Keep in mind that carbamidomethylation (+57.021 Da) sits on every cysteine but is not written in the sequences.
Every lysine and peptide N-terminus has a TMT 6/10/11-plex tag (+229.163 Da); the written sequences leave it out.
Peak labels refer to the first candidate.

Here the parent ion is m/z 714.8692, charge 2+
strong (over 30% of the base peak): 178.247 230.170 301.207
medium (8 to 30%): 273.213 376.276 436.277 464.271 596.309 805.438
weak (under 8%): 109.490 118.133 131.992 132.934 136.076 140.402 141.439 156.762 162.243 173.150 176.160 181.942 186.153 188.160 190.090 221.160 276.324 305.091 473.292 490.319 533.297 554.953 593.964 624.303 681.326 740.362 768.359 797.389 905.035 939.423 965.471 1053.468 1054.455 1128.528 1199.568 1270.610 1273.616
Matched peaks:
ion	m/z
y1 +K	376.276
y2 +N	490.319
y6	805.438
y7 +C	965.471
y8 +Y	1128.528
b1 +A	301.207
b2 +Y	464.271
b3 +C	624.303
b4 +G	681.326
b5 +S	768.359
b7 +GN	939.423
b8 +N	1053.468
y2-NH3	473.292
a1	273.213
a2	436.277
a3	596.309
a5	740.362
int(CGS)	305.091
immonium Y	136.076
tag ion	230.170
Call: AYCGSGNNK
Certainty: 99%
Elemental formula: C54[13C]8H99N15[15N]2O19S; Monoisotopic mass: 1427.7233 Da; Precursor mass error: +0.4 ppm; Intensity explained: 65%; Protein's organism: Homo sapiens; Precursor neutral mass: 1427.724 Da; Peptide ends: one end was not made by the enzyme

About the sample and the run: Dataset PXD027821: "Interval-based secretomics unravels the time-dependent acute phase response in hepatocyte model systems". Sample species: Homo sapiens. Conditions of this sample: material: secretome (cell culture supernatant). Proteins were cut into peptides with trypsin. Measurements were performed with Q Exactive as the instrument.